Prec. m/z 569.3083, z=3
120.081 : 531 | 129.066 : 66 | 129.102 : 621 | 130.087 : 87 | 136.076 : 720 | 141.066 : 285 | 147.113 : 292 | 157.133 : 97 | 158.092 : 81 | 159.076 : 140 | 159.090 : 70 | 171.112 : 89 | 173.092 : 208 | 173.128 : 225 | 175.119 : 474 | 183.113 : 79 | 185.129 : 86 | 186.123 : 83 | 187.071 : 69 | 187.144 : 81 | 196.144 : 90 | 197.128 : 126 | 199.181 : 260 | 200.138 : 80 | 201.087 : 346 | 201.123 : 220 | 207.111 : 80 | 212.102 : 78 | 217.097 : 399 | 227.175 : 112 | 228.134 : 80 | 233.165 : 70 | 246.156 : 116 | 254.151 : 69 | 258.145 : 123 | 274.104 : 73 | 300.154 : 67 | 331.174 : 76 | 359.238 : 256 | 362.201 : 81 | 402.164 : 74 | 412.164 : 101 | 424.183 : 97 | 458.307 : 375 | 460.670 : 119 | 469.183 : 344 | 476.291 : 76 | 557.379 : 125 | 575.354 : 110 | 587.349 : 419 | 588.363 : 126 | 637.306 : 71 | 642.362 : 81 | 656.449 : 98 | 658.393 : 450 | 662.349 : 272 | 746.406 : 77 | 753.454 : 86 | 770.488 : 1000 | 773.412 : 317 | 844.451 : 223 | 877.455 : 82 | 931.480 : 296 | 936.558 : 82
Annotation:
m/z 120.081: imm. F
m/z 175.119: y1
m/z 658.393: y6
m/z 587.349: y5
m/z 458.307: y4
m/z 773.412: y7
m/z 931.480: y9
m/z 662.349: b6
m/z 359.238: y3
m/z 844.451: y8
m/z 258.145: b5^2
m/z 246.156: y2
m/z 186.123: b2
m/z 158.092: y1-NH3
m/z 274.104: int SAD
m/z 300.154: int AEV
Likeliest peptide: GKITDFLSADAEVIAR, 0.99
Modifications: none | Matched intensity: 34% | Precursor neutral mass: 1704.903 Da | Order not fixed by the main ion series: G1-K2, I3-D5

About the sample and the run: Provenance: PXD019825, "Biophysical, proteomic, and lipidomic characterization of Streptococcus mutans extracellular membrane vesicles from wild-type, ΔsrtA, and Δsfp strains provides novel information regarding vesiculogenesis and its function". The sample derives from Streptococcus mutans serotype C. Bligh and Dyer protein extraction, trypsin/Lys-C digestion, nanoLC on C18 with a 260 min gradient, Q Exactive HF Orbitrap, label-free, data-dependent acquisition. Sample conditions: material: cytoplasmic membrane; medium: Terleckyj defined medium; genotype: srtA deletion. Protease used: trypsin. Measured on Q Exactive HF.